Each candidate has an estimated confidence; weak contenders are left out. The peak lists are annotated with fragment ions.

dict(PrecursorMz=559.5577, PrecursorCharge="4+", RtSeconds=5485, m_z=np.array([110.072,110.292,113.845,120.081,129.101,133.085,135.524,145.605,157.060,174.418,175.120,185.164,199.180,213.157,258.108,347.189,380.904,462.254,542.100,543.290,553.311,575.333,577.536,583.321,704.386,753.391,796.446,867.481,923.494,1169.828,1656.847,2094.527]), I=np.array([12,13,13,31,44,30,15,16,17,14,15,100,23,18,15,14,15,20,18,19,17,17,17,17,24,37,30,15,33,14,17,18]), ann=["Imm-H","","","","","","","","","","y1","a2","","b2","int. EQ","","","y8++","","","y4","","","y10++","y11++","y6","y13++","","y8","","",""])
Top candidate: LVSSEQALK[+114.0429]ELGLAEHQLR
Estimated confidence: fairly confident
PTMs: a diglycine remnant of ubiquitin on K9; Elemental formula: C96H163N29O32; Theoretical neutral mass: 2234.2019 Da; Mass error: -0.1 ppm; Intensity explained: 47%; Source protein: Integrator complex subunit 11 (INTS11, Q5TA45); Residues: 492-510; Organism: Homo sapiens; Measured neutral mass: 2234.202 Da; Residues the ladder does not order: L1-V2, S3-Q6, A7-L8, E10-L11, G12-L13, A14-E15, H16-L18

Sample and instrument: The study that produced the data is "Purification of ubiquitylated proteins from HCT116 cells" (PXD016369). Organism of origin: Homo sapiens. The sample: strain: HCT116; material: cells; health: colon carcinoma; treatment: untreated; dose: 0 M; time: 0 min; extract: di-Gly peptide enrichment of TUBE-captured ubiquitylated proteins. Enzyme: trypsin. Instrument for these spectra: Q Exactive.